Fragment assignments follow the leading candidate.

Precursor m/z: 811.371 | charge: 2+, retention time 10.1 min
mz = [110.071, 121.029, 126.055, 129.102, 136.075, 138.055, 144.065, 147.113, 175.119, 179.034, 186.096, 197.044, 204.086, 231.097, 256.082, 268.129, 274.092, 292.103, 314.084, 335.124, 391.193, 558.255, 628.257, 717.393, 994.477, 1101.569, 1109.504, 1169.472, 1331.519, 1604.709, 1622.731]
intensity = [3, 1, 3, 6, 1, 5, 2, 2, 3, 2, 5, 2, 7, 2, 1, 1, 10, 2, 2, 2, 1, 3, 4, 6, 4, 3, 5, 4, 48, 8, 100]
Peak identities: y1+ = 175.119, y3+ = 391.193, y7+ = 717.393, y9+ = 994.477, y10+ = 1109.504, b6+ = 628.257
Peptide candidates: {"(pyro)-QSGKEDC(mmts)KGAVVSER": "highly likely, 90%"}
PTMs: cyclisation to pyroglutamate on the N-terminus and methylthio (MMTS) blocking on C7 | Chemical formula: C64H108N20O25S2 | Calculated monoisotopic mass: 1620.7236 Da | Share of listed intensity explained: 9% | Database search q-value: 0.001 | Residues the ladder does not order: Q1-E5, C7-K8, G9-V12, S13-E14

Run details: The origin of the sample is Acipenser baerii. The sample: material: seminal plasma; treatment: LH-RH injection. The digesting enzyme was trypsin. The measurements were made on Orbitrap Exploris 480.